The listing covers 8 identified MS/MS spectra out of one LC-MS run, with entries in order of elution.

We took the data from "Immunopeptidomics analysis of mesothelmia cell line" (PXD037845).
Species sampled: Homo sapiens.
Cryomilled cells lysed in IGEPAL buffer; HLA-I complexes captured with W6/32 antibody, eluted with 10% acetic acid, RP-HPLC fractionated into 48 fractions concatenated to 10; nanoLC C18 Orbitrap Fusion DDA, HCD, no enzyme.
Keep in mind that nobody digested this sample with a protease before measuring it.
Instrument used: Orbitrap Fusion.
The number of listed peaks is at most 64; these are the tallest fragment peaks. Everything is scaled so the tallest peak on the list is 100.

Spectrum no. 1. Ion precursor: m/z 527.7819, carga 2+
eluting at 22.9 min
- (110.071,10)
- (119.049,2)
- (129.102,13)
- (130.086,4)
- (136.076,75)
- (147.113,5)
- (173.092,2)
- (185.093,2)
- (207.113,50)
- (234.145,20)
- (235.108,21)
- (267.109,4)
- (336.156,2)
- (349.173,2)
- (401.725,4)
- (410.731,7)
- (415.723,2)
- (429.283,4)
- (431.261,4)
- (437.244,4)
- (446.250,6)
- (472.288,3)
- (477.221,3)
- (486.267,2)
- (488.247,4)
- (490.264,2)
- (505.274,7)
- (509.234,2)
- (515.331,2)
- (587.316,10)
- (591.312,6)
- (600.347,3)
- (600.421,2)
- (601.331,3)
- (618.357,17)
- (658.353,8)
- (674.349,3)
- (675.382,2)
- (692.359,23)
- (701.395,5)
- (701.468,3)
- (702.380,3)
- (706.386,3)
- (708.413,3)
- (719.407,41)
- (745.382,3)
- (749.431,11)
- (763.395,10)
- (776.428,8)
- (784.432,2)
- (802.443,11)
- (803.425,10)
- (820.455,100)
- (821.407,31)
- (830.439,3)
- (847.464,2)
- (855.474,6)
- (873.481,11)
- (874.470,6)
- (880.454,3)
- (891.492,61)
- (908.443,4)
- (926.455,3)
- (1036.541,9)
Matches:
#1 YATTIRDSK - 99%
Monoisotopic mass: 1053.5455 Da
Matched intensity: 73%
Protein's organism: Homo sapiens
Residues the ladder does not order: none
Peak annotations:
* 129.102 = y1-H2O
* 130.086 = y1-NH3
* 136.076 = imm Y
* 147.113 = y1
* 173.092 = AT internal
* 207.113 = a2
* 234.145 = y2
* 235.108 = b2
* 336.156 = b3
* 349.173 = y3
* 401.725 = y7-H2O^2+
* 410.731 = y7^2+
* 437.244 = y8-H2O^2+
* 446.250 = y8^2+
* 472.288 = TTIR internal
* 486.267 = TIRD internal
* 488.247 = y4-NH3
* 505.274 = y4
* 600.347 = y5-H2O
* 601.331 = y5-NH3
* 618.357 = y5
* 701.395 = y6-H2O
* 702.380 = y6-NH3
* 706.386 = b6
* 719.407 = y6
* 802.443 = y7-H2O
* 803.425 = y7-NH3
* 820.455 = y7
* 873.481 = y8-H2O
* 874.470 = y8-NH3
* 880.454 = a8
* 891.492 = y8
* 908.443 = b8

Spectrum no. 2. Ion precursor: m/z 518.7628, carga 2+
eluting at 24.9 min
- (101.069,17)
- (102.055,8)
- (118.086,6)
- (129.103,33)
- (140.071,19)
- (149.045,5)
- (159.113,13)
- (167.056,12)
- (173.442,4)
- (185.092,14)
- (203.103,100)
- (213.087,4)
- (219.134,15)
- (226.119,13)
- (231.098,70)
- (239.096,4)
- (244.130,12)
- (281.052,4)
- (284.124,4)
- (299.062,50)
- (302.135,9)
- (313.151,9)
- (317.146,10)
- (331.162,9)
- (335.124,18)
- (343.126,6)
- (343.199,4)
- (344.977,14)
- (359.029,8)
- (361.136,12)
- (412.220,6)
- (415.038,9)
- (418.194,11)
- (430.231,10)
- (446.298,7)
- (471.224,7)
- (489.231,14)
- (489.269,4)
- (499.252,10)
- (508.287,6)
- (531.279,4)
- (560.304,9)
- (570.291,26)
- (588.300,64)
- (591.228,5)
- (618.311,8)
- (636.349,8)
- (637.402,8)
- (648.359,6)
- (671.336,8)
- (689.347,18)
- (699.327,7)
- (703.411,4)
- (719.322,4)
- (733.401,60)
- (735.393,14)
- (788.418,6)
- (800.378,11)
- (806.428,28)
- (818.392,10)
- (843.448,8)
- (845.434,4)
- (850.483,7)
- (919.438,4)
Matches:
#1 TEASSDKVTV - 99%
Monoisotopic mass: 1035.5084 Da
Matched intensity: 40%
Protein's organism: Homo sapiens
Residues the ladder does not order: T1-E2, S5-D6
Peak annotations:
* 102.055 = imm E
* 118.086 = y1
* 203.103 = a2
* 213.087 = b2-H2O
* 219.134 = y2
* 231.098 = b2
* 284.124 = b3-H2O
* 302.135 = b3
* 313.151 = SDK-H2O internal
* 331.162 = SDK internal
* 343.199 = DKV internal
* 361.136 = ASSD internal
* 418.194 = SSDK internal
* 430.231 = SDKV internal
* 446.298 = y4
* 591.228 = b6
* 648.359 = y6
* 719.322 = b7
* 735.393 = y7
* 788.418 = y8-H2O
* 800.378 = b8-H2O
* 806.428 = y8
* 818.392 = b8
* 919.438 = b9

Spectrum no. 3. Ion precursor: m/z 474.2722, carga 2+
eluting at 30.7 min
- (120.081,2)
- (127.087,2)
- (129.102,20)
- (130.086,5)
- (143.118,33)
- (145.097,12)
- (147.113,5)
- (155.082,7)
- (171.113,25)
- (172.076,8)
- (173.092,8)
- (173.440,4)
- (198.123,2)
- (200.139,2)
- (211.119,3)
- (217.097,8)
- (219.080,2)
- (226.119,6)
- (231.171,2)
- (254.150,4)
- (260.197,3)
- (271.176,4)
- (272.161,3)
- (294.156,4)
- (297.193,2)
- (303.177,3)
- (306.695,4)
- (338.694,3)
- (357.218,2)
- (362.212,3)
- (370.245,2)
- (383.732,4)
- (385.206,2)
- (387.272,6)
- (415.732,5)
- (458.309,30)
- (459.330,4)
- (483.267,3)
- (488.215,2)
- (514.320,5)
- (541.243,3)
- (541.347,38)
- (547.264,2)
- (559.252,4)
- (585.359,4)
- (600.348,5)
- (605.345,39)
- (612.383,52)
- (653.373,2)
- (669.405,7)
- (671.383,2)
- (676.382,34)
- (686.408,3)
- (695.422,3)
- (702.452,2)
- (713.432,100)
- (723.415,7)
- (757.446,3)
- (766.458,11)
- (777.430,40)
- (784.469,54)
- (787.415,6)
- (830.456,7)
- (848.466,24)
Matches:
#1 VATAM[+15.9949]ARVL - 99%
Monoisotopic mass: 946.5270 Da
Matched intensity: 73%
Protein's organism: Homo sapiens
Residues the ladder does not order: V8-L9
Peak annotations:
* 143.118 = a2
* 171.113 = b2
* 231.171 = y2
* 254.150 = b3-H2O
* 271.176 = y5-CH4SO^2+
* 272.161 = b3
* 303.177 = y5^2+
* 306.695 = y6-CH4SO^2+
* 338.694 = y6^2+
* 370.245 = y3-NH3
* 387.272 = y3
* 415.732 = y8-H2O^2+
* 458.309 = y4
* 541.347 = y5-CH4SO
* 605.345 = y5
* 612.383 = y6-CH4SO
* 653.373 = b7-CH4SO
* 676.382 = y6
* 713.432 = y7-CH4SO
* 777.430 = y7
* 784.469 = y8-CH4SO
* 830.456 = y8-H2O
* 848.466 = y8

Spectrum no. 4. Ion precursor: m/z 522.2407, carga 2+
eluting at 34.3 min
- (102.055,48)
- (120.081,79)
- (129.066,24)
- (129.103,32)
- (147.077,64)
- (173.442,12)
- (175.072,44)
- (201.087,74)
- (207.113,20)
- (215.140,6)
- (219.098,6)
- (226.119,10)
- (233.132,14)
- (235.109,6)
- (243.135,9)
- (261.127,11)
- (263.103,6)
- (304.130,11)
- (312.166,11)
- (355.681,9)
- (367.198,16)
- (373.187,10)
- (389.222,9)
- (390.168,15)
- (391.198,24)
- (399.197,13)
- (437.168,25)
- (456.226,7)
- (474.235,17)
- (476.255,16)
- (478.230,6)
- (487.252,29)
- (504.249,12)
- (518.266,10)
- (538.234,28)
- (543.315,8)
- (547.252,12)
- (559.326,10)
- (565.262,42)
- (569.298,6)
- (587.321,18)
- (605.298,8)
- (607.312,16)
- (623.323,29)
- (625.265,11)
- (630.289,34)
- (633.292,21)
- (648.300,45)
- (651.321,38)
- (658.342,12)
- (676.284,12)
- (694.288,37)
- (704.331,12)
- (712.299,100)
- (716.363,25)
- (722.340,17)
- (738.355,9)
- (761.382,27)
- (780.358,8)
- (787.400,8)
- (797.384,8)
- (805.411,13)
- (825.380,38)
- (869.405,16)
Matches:
#1 SSFDKM[+15.9949]IEA - 99%
Monoisotopic mass: 1042.4641 Da
Matched intensity: 68%
Protein's organism: Homo sapiens
Residues the ladder does not order: E8-A9
Peak annotations:
* 102.055 = imm E
* 120.081 = imm F
* 147.077 = a2
* 175.072 = b2
* 201.087 = y2-H2O
* 207.113 = SF-CO internal
* 215.140 = IE-CO internal
* 219.098 = y2
* 233.132 = M[+15.9949]I-CO internal
* 235.109 = SF internal
* 243.135 = IE internal
* 261.127 = M[+15.9949]I internal
* 263.103 = FD internal
* 304.130 = b3-H2O
* 389.222 = KM[+15.9949]I internal
* 390.168 = M[+15.9949]IE internal
* 391.198 = FDK internal
* 437.168 = b4
* 478.230 = SFDK internal
* 504.249 = DKM[+15.9949]I internal
* 518.266 = KM[+15.9949]IE internal
* 538.234 = FDKM[+15.9949] internal
* 543.315 = y5-CH4SO
* 547.252 = b5-H2O
* 565.262 = b5
* 607.312 = y5
* 648.300 = b6-CH4SO
* 658.342 = y6-CH4SO
* 694.288 = b6-H2O
* 704.331 = y6-H2O
* 712.299 = b6
* 722.340 = y6
* 761.382 = b7-CH4SO
* 797.384 = a7
* 805.411 = y7-CH4SO
* 825.380 = b7
* 869.405 = y7

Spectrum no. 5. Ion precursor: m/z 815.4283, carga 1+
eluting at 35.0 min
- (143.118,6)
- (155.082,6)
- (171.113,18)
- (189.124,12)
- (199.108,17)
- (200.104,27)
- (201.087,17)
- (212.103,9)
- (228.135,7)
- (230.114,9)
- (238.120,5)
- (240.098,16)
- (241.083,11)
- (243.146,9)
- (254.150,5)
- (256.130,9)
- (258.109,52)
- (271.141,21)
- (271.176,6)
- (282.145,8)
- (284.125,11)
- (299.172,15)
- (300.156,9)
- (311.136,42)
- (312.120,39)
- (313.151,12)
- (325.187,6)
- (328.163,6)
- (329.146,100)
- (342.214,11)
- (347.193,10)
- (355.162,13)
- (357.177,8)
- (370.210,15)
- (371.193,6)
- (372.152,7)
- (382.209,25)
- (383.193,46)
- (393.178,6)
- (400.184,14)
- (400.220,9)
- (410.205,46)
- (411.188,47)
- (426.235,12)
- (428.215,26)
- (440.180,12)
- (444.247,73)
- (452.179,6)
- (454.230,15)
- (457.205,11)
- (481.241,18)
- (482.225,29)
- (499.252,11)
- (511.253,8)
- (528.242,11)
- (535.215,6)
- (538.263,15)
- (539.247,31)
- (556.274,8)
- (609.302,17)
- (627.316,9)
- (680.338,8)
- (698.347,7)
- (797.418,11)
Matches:
#1 QEAVAGAAV - 99%
Monoisotopic mass: 814.4185 Da
Matched intensity: 53%
Protein's organism: Homo sapiens
Residues the ladder does not order: Q1-E2
Peak annotations:
* 171.113 = y2-H2O
* 189.124 = y2
* 200.104 = AGA internal
* 201.087 = EA internal
* 228.135 = VAG internal
* 230.114 = a2
* 258.109 = b2
* 271.141 = AGAA internal
* 282.145 = EAV-H2O internal
* 299.172 = y4-H2O
* 300.156 = EAV internal
* 329.146 = b3
* 371.193 = EAVA internal
* 400.220 = a4
* 410.205 = b4-H2O
* 411.188 = b4-NH3
* 428.215 = b4
* 481.241 = b5-H2O
* 482.225 = b5-NH3
* 499.252 = b5
* 538.263 = b6-H2O
* 539.247 = b6-NH3
* 556.274 = b6
* 609.302 = b7-H2O
* 627.316 = b7
* 680.338 = b8-H2O
* 698.347 = b8
* 797.418 = p-H2O

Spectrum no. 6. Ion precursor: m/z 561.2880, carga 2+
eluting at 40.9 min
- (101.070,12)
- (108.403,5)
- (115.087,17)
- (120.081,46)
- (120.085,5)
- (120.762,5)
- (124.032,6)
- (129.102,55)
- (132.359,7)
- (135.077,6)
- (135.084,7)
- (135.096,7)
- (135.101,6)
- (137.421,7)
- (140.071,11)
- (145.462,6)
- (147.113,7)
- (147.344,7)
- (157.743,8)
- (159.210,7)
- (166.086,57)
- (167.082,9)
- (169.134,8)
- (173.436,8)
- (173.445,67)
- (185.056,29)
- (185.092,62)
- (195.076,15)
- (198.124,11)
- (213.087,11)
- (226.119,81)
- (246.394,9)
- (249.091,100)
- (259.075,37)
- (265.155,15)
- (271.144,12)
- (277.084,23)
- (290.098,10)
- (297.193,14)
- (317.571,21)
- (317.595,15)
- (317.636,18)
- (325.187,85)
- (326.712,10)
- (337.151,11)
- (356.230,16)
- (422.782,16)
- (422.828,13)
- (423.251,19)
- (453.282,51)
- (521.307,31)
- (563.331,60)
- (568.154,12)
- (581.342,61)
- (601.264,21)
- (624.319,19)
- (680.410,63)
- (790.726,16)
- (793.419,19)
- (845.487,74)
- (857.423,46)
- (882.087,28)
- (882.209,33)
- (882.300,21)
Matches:
#1 M[+15.9949]EPQVKQVF - 99%
Monoisotopic mass: 1120.5587 Da
Matched intensity: 49%
Protein's organism: Homo sapiens
Residues the ladder does not order: M1-E2, P3-V5, K6-Q7
Peak annotations:
* 101.070 = imm Q
* 120.081 = imm F
* 166.086 = y1
* 213.087 = b2-CH4SO
* 249.091 = a2
* 259.075 = b2-H2O
* 265.155 = y2
* 277.084 = b2
* 325.187 = PQV internal
* 356.230 = QVK internal
* 423.251 = y7^2+
* 453.282 = PQVK internal
* 521.307 = y4
* 581.342 = PQVKQ internal
* 601.264 = b5
* 680.410 = PQVKQV internal
* 793.419 = b7-CH4SO
* 845.487 = y7
* 857.423 = b7

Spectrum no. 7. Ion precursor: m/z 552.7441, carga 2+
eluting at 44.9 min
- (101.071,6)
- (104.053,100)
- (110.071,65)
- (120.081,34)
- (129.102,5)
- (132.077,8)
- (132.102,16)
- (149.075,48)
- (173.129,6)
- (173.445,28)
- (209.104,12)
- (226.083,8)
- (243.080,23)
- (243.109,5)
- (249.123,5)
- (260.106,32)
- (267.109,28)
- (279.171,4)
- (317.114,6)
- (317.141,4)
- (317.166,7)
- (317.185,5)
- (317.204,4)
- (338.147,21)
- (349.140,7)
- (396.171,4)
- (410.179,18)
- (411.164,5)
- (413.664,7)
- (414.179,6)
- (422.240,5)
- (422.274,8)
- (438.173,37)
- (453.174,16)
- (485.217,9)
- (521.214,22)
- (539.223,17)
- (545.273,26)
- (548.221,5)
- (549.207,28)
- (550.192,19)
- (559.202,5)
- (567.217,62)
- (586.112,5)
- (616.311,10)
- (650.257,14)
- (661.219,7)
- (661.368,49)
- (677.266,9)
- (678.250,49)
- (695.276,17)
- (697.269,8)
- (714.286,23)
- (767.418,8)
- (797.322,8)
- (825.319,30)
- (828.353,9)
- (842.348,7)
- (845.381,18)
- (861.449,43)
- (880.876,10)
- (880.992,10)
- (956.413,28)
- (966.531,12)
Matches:
#1 MQNDAHEFL - 99%
Monoisotopic mass: 1103.4706 Da
Matched intensity: 42%
Residues the ladder does not order: M1-Q2, N3-D4
Peak annotations:
* 101.071 = imm Q
* 104.053 = imm M
* 110.071 = imm H
* 120.081 = imm F
* 132.102 = y1
* 243.080 = b2-NH3
* 260.106 = b2
* 279.171 = y2
* 338.147 = AHE internal
* 349.140 = b6^2+
* 396.171 = HEF-H2O internal
* 413.664 = b7^2+
* 414.179 = HEF internal
* 438.173 = NDAH internal
* 453.174 = DAHE internal
* 485.217 = AHEF internal
* 545.273 = y4
* 616.311 = y5
* 697.269 = b6
* 828.353 = y7-NH3
* 845.381 = y7
* 956.413 = y8-NH3

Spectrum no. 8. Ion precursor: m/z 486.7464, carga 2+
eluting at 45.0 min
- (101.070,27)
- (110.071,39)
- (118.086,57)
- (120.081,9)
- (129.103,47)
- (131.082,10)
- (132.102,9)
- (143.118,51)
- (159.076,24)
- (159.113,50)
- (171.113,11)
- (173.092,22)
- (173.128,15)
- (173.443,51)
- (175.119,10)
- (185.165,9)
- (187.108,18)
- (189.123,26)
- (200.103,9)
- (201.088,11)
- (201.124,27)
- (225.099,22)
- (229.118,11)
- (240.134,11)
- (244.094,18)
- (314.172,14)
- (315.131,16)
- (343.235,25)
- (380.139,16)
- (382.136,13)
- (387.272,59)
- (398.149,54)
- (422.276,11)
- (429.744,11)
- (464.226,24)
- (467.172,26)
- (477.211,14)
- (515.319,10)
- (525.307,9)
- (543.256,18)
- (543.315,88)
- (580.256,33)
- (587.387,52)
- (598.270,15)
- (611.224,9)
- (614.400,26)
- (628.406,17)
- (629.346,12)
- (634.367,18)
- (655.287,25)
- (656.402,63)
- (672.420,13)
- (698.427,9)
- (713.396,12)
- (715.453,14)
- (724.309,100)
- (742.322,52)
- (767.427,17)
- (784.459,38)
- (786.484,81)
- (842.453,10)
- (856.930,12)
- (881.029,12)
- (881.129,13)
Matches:
#1 MEHSIGSIV - 99%
Monoisotopic mass: 971.4746 Da
Matched intensity: 25%
Protein's organism: Homo sapiens
Residues the ladder does not order: M1-H3, S4-I5
Peak annotations:
* 110.071 = imm H
* 118.086 = y1
* 380.139 = b3-H2O
* 398.149 = b3
* 467.172 = b4-H2O
* 580.256 = b5-H2O
* 598.270 = b5
* 655.287 = b6
* 724.309 = b7-H2O
* 742.322 = b7